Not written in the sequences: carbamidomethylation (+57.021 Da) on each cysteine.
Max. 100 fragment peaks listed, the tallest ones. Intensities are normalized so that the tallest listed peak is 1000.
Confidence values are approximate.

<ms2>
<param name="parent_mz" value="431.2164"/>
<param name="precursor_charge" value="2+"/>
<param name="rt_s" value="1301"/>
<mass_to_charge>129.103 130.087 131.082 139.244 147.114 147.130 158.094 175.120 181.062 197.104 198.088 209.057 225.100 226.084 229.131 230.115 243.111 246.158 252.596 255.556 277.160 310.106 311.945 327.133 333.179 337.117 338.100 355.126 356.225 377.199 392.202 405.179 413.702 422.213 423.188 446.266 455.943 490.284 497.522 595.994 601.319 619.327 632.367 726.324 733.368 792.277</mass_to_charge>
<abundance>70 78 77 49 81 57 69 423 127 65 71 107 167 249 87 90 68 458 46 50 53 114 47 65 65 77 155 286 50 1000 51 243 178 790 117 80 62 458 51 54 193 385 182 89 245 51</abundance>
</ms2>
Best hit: QNELMAR [0.99]
Elemental formula: C34H60N12O12S; Mass error: +0.9 ppm; Bonds covered: 6 of 6
Ions assigned:
158.09	y1-17
175.12	y1
225.10	b2-18
226.08	b2-17
229.13	y2-17
243.11	b2
246.16	y2
355.13	b3-17
377.20	y3
422.21	p-18^2
490.28	y4
601.32	y5-18
619.33	y5
733.37	y6

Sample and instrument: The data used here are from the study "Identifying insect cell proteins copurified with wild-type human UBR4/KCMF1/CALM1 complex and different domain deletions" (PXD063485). Species sampled: Trichoplusia ni. Conditions of this sample: strain: High Five cells; material: purified recombinant human UBR4/KCMF1/CALM1 complex with copurified insect proteins; extract: HisTrap affinity and size-exclusion purification. Proteins were cut into peptides with trypsin. For these measurements the instrument was Orbitrap Exploris 480 and fragmentation was done by HCD.